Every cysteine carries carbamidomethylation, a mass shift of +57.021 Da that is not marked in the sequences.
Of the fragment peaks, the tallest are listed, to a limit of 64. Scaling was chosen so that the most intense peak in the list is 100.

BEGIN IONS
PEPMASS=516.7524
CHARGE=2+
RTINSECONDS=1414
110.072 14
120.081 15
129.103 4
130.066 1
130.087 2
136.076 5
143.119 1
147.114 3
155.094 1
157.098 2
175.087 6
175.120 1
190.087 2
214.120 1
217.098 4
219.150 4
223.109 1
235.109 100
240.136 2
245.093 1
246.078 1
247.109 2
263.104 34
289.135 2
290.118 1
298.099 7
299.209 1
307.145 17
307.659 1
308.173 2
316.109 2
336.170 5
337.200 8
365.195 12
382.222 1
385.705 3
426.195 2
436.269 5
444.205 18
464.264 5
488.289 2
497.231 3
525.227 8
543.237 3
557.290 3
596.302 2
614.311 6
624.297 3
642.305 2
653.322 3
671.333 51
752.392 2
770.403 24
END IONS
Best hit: DFVGGLHCK, 99%
Formula: C45H69N13O13S
Precursor mass error: +4.3 ppm
Explained intensity: 80%
Cleavages seen: 7 of 8
Observed mass: 1031.490 Da
Fragment annotation: a2+ = 235.109, y6+ = 671.333, b2+ = 263.104, y7+ = 770.403, y3+ = 444.205, y2+ = 307.145, imm(F) = 120.081, imm(H) = 110.072, int. GGLH = 365.195, int. HC = 298.099, y5+ = 614.311, y6++ = 336.170, y1-H2O+ = 129.103, y7++ = 385.705, y4+ = 557.290, y1+ = 147.114, int. VG = 157.098, y2-H2O+ = 289.135, int. GLH = 308.173, y1-NH3+ = 130.087, y3-H2O+ = 426.195, b2-H2O+ = 245.093, y2-NH3+ = 290.118, int. VGG = 214.120, y5++ = 307.659

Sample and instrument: organism=Homo sapiens. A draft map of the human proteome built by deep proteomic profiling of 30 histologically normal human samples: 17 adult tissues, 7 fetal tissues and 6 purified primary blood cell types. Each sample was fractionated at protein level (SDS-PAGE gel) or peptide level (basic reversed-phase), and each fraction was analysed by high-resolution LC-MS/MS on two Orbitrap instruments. Fragmentation used: HCD.